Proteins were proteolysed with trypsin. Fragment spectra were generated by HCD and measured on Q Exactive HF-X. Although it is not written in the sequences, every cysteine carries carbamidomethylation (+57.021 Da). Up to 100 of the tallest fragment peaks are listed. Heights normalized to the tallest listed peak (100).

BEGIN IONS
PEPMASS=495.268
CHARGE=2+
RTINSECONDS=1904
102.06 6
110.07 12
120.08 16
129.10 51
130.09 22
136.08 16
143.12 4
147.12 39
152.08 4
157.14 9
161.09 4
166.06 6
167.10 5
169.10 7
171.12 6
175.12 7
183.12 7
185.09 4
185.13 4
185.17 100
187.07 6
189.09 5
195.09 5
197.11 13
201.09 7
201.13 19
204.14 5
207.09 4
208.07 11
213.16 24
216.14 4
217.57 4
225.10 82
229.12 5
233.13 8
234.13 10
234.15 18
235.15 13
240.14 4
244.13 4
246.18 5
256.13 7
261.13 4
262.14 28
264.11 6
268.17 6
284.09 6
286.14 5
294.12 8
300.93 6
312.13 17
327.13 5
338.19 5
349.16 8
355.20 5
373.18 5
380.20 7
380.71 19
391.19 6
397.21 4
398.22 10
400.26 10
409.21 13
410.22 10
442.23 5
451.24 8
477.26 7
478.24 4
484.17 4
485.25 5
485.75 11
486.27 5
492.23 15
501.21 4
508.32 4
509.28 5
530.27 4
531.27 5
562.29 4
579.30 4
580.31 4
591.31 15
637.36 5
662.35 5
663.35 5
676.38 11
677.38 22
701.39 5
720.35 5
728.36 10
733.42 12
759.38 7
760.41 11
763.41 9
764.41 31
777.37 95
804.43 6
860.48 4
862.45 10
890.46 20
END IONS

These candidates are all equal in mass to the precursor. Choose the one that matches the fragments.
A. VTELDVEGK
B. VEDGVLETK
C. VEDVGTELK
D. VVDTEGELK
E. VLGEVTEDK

E, which is VLGEVTEDK. Matched b and y ion counts: 4 for A, 3 for B, 3 for C, 2 for D and 9 for E.

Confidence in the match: 0.99
Annotated peaks: 102.06: Imm-E; 129.10: y1-H2O; 130.09: y1-NH3; 147.12: y1; 185.17: a2; 213.16: b2; 244.13: y2-H2O; 262.14: y2; 286.14: internal-GEV; 373.18: y3-H2O; 391.19: y3; 486.27: prec-H2O^2+; 492.23: y4; 591.31: y5; 720.35: y6; 777.37: y7; 890.46: y8